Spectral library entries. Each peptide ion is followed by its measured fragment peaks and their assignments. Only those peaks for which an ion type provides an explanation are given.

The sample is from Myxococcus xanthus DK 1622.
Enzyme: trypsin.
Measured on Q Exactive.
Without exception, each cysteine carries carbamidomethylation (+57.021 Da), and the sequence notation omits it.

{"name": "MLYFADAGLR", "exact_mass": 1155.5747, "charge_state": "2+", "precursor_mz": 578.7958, "MZ": [86.097, 104.053, 120.081, 136.076, 143.118, 158.092, 171.113, 175.119, 217.137, 245.132, 288.203, 408.193, 416.261, 531.293, 602.328, 749.396, 912.457, 1025.550], "rel_int": [100.00, 23.84, 21.14, 32.06, 5.02, 3.25, 5.77, 25.44, 42.11, 17.11, 11.91, 4.02, 14.73, 5.70, 12.67, 14.53, 20.70, 6.14], "label": ["imm. L/I", "imm. M", "imm. F", "imm. Y", "internal GL-28", "y1-17", "internal GL", "y1", "a2", "b2", "y2", "b3", "y4", "y5", "y6", "y7", "y8", "y9"]}
Confidence: 0.99